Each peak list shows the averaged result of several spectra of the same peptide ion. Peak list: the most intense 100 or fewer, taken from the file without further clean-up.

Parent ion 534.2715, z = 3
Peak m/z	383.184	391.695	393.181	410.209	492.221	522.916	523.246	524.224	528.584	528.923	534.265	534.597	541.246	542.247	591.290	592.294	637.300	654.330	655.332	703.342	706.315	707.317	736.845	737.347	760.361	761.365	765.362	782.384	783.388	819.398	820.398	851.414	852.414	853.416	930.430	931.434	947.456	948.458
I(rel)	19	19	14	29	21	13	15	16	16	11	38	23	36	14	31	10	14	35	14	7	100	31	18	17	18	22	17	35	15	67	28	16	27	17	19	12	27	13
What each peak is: 383.184 (b7-NH3^2+), 391.695 (b7^2+), 393.181 (b4-NH3), 410.209 (b4), 492.221 (y4), 524.224 (b5-NH3), 528.584 (parent-NH3^3+), 528.923 (parent-NH3^3+ M+1), 534.265 (parent^3+), 534.597 (parent^3+ M+1), 541.246 (b5), 542.247 (b5 M+1), 591.290 (y5), 592.294 (y5 M+1), 637.300 (b6-NH3), 654.330 (b6), 655.332 (b6 M+1), 706.315 (y6), 707.317 (y6 M+1), 736.845 (y13^2+), 737.347 (y13^2+ M+1), 765.362 (b7-NH3), 782.384 (b7), 783.388 (b7 M+1), 819.398 (y7), 820.398 (y7 M+1), 930.430 (y8-NH3), 931.434 (y8-NH3 M+1), 947.456 (y8), 948.458 (y8 M+1)
Sequence: KGSHMLQIDVDTEK, confident
Mods: none
Chemical formula: C67H113N19O24S
Monoisotopic mass: 1599.7927 Da
Share of listed intensity explained: 85%
Order not fixed by the main ion series: G2-H4, D11-K14

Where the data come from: Organism of origin: Zea mays. Fragment ions were generated by CID.